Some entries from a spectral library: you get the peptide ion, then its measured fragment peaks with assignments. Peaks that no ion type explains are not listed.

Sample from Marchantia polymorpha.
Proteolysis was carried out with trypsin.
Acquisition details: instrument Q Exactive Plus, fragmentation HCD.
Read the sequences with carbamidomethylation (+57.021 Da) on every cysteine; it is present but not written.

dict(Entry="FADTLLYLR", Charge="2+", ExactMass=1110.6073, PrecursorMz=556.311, peaks=[(120.0806,100,"Imm-F"),(136.0751,2,"Imm-Y"),(175.1185,11,"y(1)"),(189.0867,1,"internal-DT-CO"),(191.1172,43,"a(2)"),(215.1389,2,"internal-TL"),(217.0813,4,"internal-DT"),(219.1121,23,"b(2)"),(270.1069,2,"internal-ADT-H2O"),(271.1759,2,"y(2)-NH3"),(288.1179,2,"internal-ADT"),(288.2015,4,"y(2)"),(312.1548,2,"internal-DTL-H2O"),(330.1658,2,"internal-DTL"),(334.1386,8,"b(3)"),(417.1801,2,"b(4)-H2O"),(434.2397,3,"y(3)-NH3"),(435.1876,3,"b(4)"),(438.2527,1,"y(7)-H2O^2"),(443.2497,2,"internal-DTLL"),(451.2647,15,"y(3)"),(520.2711,2,"a(5)"),(530.2596,1,"b(5)-H2O"),(547.3196,1,"y(4)-NH3"),(548.2689,1,"b(5)"),(564.3486,28,"y(4)"),(677.4327,18,"y(5)"),(778.4791,24,"y(6)"),(824.4148,1,"b(7)"),(875.4954,6,"y(7)-H2O"),(893.5060,58,"y(7)"),(946.5377,3,"y(8)-H2O"),(964.5424,22,"y(8)")])
Certainty: 0.99

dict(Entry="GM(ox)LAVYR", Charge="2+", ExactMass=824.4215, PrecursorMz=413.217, peaks=[(112.0869,4,"Imm-R-NH3"),(136.0752,16,"Imm-Y"),(141.0656,30,"b(2)-CH4SO"),(158.0919,5,"y(1)-NH3"),(175.1183,38,"y(1)"),(205.0633,62,"b(2)"),(254.1494,6,"b(3)-CH4SO"),(284.1971,4,"internal-LAV"),(290.1501,4,"a(3)"),(311.1857,2,"y(5)^2"),(318.1461,9,"b(3)"),(321.1533,9,"y(2)-NH3"),(338.1806,13,"y(2)"),(381.2180,32,"prec-CH4SO^2"),(420.2244,3,"y(3)-NH3"),(437.2493,27,"y(3)"),(508.2857,68,"y(4)"),(621.3694,100,"y(5)")])
Certainty: 0.99